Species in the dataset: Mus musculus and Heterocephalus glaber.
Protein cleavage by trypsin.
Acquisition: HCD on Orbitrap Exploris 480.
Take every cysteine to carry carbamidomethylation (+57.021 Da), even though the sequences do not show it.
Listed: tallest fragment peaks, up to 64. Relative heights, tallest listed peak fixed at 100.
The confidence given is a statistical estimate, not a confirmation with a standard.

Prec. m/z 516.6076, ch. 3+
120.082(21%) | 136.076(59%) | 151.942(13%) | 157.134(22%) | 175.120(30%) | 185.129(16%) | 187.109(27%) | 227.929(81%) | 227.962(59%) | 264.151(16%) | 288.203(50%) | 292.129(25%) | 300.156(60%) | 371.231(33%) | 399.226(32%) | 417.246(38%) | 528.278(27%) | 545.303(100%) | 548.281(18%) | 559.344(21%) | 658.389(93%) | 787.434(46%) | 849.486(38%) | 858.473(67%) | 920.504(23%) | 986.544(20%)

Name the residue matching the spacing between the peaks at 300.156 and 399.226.
Gap 99.070: valine (V), residue mass 99.068.

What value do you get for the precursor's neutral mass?
The calculation (m/z − 1.00728) × 3 returns 1546.801 Da.

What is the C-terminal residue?
R, that is, arginine.

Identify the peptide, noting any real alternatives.
LADVYQAELQELR
P(correct): 99%

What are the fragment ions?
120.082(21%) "n/a" | 136.076(59%) "imm Y" | 151.942(13%) "n/a" | 157.134(22%) "a2" | 175.120(30%) "y1" | 185.129(16%) "b2" | 187.109(27%) "n/a" | 227.929(81%) "n/a" | 227.962(59%) "n/a" | 264.151(16%) "y4-H2O++" | 288.203(50%) "y2" | 292.129(25%) "YQ internal" | 300.156(60%) "b3" | 371.231(33%) "a4" | 399.226(32%) "b4" | 417.246(38%) "y3" | 528.278(27%) "y4-NH3" | 545.303(100%) "y4" | 548.281(18%) "n/a" | 559.344(21%) "n/a" | 658.389(93%) "y5" | 787.434(46%) "y6" | 849.486(38%) "n/a" | 858.473(67%) "y7" | 920.504(23%) "n/a" | 986.544(20%) "y8"